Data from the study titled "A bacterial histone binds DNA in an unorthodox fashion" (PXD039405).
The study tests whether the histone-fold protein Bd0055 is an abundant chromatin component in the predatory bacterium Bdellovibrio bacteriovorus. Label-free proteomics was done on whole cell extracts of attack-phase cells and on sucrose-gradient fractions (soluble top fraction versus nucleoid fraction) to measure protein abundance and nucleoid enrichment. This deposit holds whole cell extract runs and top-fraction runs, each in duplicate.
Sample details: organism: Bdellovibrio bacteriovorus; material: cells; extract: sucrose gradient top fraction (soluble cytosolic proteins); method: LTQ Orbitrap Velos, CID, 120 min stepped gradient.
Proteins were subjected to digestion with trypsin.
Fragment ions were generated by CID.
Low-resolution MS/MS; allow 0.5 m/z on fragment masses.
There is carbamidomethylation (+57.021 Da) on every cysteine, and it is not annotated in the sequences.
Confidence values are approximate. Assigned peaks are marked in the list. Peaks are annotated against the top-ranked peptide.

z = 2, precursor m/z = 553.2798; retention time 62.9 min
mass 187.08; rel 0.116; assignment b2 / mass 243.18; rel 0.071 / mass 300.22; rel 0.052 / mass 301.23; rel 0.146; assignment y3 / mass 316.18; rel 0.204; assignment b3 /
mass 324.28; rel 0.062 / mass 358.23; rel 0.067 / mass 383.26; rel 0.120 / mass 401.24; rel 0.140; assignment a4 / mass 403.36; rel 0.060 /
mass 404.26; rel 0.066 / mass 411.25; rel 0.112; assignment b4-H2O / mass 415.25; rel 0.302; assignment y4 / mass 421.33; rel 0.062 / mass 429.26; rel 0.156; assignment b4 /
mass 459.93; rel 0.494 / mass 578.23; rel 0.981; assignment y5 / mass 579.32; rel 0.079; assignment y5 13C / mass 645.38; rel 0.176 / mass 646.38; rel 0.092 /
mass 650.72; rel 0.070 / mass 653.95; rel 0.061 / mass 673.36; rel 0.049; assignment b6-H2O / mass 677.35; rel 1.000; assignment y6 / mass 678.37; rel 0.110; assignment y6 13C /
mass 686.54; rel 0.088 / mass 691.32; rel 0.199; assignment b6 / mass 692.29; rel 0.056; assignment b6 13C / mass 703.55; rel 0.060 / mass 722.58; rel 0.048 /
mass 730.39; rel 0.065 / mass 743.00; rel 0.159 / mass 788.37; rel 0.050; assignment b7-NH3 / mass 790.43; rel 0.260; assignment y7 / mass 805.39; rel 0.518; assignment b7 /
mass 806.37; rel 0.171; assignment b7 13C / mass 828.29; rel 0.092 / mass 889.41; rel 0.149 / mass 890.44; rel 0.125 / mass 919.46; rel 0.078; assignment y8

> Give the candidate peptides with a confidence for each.
ADEIVYNPGK (prob. 0.99)

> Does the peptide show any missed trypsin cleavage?
Missed cleavages: none.

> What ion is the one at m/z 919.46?
m/z 919.46 is assigned as y8, that is, the last 8 residues (EIVYNPGK), charge 1+.

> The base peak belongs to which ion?
At m/z 677.35 the ion is y6, which denotes the last 6 residues (VYNPGK), charge 1+.

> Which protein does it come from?
Uncharacterized protein (B9G79_17835, A0A1Z3NCY4, Bdellovibrio bacteriovorus), residues 26 to 35.